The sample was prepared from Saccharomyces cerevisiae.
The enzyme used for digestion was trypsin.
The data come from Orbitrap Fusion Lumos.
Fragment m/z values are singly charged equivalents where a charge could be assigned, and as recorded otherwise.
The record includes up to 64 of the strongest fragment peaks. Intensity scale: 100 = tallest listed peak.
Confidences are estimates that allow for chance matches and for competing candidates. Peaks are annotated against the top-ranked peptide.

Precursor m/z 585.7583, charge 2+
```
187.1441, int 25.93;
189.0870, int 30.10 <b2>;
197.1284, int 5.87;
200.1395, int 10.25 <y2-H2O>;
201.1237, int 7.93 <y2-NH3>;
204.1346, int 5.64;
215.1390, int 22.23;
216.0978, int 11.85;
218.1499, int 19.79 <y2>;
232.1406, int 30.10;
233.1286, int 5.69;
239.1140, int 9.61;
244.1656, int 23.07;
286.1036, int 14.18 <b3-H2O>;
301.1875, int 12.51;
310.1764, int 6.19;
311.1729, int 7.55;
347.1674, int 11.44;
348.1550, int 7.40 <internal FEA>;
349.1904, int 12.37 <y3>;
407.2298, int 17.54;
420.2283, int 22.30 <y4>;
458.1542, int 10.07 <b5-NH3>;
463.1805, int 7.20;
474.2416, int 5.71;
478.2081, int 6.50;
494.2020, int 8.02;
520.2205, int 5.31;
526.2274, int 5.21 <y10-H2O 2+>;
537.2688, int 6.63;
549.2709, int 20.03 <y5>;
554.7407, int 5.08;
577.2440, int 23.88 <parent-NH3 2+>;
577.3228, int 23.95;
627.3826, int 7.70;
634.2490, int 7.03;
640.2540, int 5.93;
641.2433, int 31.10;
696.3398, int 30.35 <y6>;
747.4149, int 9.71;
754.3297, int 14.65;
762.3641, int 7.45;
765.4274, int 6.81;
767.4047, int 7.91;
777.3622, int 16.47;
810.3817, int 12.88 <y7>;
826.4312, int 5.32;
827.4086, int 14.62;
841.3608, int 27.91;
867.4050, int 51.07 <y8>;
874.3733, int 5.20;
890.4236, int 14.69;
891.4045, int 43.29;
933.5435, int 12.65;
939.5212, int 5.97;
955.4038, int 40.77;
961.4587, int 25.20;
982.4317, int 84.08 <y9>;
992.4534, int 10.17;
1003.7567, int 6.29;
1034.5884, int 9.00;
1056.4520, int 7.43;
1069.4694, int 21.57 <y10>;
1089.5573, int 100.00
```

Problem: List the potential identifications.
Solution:
1) TSDGNFEAMAK (very high)

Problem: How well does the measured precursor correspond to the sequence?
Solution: Theory gives m/z 585.7584; the error is then -0.2 ppm.

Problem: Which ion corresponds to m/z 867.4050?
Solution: mz=867.4050; ion=y8; description=the last 8 residues (GNFEAMAK), charge 1+

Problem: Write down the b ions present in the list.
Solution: b2.